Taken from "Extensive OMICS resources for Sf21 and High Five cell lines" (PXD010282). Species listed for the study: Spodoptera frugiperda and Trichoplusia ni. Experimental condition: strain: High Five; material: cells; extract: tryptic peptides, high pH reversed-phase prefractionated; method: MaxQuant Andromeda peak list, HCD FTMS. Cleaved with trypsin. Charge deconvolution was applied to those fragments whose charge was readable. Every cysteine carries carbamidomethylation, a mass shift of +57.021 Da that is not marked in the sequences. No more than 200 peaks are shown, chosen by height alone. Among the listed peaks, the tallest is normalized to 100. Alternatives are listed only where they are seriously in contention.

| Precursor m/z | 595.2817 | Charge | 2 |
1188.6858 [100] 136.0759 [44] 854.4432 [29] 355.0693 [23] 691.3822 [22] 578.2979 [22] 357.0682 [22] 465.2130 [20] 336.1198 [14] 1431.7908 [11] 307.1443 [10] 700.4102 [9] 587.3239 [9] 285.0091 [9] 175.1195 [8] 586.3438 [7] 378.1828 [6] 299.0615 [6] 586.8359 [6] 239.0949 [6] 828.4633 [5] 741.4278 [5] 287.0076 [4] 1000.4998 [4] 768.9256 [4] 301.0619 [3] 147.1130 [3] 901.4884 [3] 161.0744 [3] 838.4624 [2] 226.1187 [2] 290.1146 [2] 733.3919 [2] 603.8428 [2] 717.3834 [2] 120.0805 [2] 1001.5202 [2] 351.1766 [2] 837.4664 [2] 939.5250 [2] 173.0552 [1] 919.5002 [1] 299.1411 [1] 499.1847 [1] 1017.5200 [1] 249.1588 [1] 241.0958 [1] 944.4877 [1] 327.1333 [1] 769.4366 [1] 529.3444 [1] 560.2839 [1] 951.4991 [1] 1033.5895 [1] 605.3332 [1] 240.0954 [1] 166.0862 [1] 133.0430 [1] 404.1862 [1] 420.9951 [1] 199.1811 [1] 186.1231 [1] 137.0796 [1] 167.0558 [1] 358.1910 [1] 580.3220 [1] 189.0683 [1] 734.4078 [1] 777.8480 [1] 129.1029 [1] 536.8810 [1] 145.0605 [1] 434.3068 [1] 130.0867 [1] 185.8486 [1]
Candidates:
- DGYYLISACK (99%)
Modified residues: only the fixed ones
Molecular formula: C53H80N12O17S
Residues the ladder does not order: D1-G2
What each peak is:
- y1, 147.1130
- y2, 307.1443
- y3, 378.1828
- y4, 465.2130
- y5, 578.2979
- y6, 691.3822
- y7, 854.4432
- b2, 173.0552
- b3, 336.1198
- b4, 499.1847
- y1-H2O, 129.1029
- y1-NH3, 130.0867
- y2-NH3, 290.1146
- y5-H2O, 560.2839
- a2, 145.0605
- immonium C(cam), 133.0430
- immonium Y, 136.0759
- immonium Y isotope, 137.0796